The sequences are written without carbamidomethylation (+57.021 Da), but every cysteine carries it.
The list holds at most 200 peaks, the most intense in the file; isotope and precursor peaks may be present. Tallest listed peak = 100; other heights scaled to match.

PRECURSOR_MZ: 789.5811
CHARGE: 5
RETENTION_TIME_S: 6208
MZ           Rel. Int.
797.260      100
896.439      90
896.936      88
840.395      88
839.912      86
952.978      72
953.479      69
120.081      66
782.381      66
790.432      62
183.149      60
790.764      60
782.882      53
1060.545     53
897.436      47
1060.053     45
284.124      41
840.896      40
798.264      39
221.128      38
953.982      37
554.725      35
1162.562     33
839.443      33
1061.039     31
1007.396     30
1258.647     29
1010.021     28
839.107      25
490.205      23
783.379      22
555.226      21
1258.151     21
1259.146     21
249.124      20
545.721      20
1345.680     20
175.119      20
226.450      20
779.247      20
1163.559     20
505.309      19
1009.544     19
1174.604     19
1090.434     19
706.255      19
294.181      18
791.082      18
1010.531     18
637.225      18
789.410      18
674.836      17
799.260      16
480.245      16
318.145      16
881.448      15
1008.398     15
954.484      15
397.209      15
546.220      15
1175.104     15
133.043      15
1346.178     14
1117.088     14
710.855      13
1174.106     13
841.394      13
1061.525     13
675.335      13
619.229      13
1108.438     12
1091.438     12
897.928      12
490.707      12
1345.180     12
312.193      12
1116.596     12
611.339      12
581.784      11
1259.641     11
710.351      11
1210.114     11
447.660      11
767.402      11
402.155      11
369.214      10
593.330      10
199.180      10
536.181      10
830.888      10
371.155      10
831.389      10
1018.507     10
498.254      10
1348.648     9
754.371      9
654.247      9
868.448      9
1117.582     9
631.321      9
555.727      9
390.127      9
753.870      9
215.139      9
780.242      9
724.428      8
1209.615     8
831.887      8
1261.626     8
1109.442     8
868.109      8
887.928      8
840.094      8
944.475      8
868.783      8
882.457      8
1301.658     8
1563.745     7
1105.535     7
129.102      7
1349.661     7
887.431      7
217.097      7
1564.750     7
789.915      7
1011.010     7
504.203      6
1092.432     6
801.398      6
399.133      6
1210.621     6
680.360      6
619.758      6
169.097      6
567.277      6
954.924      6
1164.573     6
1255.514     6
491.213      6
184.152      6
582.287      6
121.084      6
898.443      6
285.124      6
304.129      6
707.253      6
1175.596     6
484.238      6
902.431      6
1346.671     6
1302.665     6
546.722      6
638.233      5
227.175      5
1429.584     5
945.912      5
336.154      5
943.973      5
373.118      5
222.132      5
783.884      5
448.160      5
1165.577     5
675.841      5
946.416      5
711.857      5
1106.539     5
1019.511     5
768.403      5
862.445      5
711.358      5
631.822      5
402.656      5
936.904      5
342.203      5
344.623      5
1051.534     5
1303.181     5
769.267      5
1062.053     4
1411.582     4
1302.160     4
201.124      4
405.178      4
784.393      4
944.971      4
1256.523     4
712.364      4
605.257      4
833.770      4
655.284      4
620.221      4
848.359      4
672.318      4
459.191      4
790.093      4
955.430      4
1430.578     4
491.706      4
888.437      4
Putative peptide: CPDYTCPITFSSPADITILLDGSASVGSHNFDTTKR
Confidence: strong, 85%
Other possibilities: PCDYTCPITFSSPADITILLDGSASVGSHNFDTTKR (very weak, 5%)
These differ by one swap of neighbours.
Calculated monoisotopic mass: 3942.8404 Da; Mass error: +7.3 ppm; Explained intensity: 66%; Bonds covered: 27 of 35; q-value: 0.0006; Protein's organism: Homo sapiens; Measured neutral mass: 3942.869 Da; Order not shown by the fragments: C1-D3, P7-I8, T17-I18, L20-D21, F31-D32, T33-K35
Labelled peaks for the leading candidate: 797.26: b6, 896.44: y17²⁺, 896.94: y17²⁺ iso1, 952.98: y18²⁺, 953.48: y18²⁺ iso1, 120.08: Imm-F, 782.38: y15²⁺, 782.88: y15²⁺ iso1, 1060.55: y20²⁺ iso1, 897.44: y17²⁺ iso2, 1060.05: y20²⁺, 284.12: int PAD, 798.26: b6 iso1, 221.13: int TF-CO, 953.98: y18²⁺ iso2, 1162.56: y10, 839.44: y24³⁺ iso1, 1061.04: y20²⁺ iso2, 1007.40: b8, 1258.65: y24²⁺ iso1, 839.11: y24³⁺, 783.38: y15²⁺ iso2, 1258.15: y24²⁺, 1259.15: y24²⁺ iso2, 249.12: int TF, 1345.68: y26²⁺ iso1, 175.12: y1, 779.25: b6-H2O, 1163.56: y10 iso1, 505.31: y4, 1174.60: y22²⁺ iso1, 1090.43: b9-H2O, 294.18: int PIT-H2O, 637.23: b5, 674.84: y12²⁺, 799.26: b6 iso2, 318.15: int TFS-H2O, 881.45: y7, 1008.40: b8 iso1, 954.48: y18²⁺ iso3, 397.21: int PADI, 1175.10: y22²⁺ iso2, 133.04: a1, 1346.18: y26²⁺ iso2, 1117.09: y21²⁺ iso1, 710.86: y13²⁺ iso1, 1174.11: y22²⁺, 675.34: y12²⁺ iso1, 1108.44: b9, 1091.44: b9-H2O iso1, 1345.18: y26²⁺, 312.19: int PIT, 1116.60: y21²⁺, 611.34: int PADITI, 581.78: y10²⁺, 1259.64: y24²⁺ iso3, 710.35: y13²⁺, 1210.11: y23²⁺ iso1, 767.40: y6, 199.18: int IL-CO, 536.18: b4, 830.89: y16-H2O²⁺, 371.16: int SPAD, 831.39: y16-H2O²⁺ iso1, 1018.51: y8, 498.25: int PADIT, 1348.65: y12, 754.37: y14²⁺ iso1, 868.45: y25³⁺ iso1, 1117.58: y21²⁺ iso2, 631.32: y11²⁺, 753.87: y14²⁺, 215.14: int IT, 1209.62: y23²⁺, 831.89: y16-H2O²⁺ iso2, 1261.63: y11, 1109.44: b9 iso1, 868.11: y25³⁺, 887.93: y17-NH3²⁺, 944.48: y18-NH3²⁺, 868.78: y25³⁺ iso2, 882.46: y7 iso1, 1301.66: y25²⁺, 1563.75: y15, 1105.54: y9, 1349.66: y12 iso1, 887.43: y17-H2O²⁺, 1564.75: y15 iso1, 1210.62: y23²⁺ iso2, 169.10: int PA, 1255.51: b10, 582.29: y10²⁺ iso1, 121.08: Imm-F iso1, 1175.60: y22²⁺ iso3, 1346.67: y26²⁺ iso3, 1302.67: y25²⁺ iso2, 638.23: b5 iso1, 227.18: int IL, 1429.58: b12, 336.15: int TFS, 943.97: y18-H2O²⁺, 373.12: b3, 222.13: int TF-CO iso1, 783.88: y15²⁺ iso3, 675.84: y12²⁺ iso2, 711.86: y13²⁺ iso3, 1106.54: y9 iso1, 1019.51: y8 iso1, 768.40: y6 iso1, 711.36: y13²⁺ iso2, 631.82: y11²⁺ iso1, 342.20: int LLD, 1051.53: y20-NH3²⁺, 769.27: a6, 1411.58: b12-H2O, 1302.16: y25²⁺ iso1, 944.97: y18-NH3²⁺ iso1, 1256.52: b10 iso1, 1430.58: b12 iso1, 888.44: y17-NH3²⁺ iso1

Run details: This sample is of Homo sapiens origin. The sample: material: decellularized placental extracellular matrix. Digestion enzyme: trypsin. Instrument used: Orbitrap Exploris 480.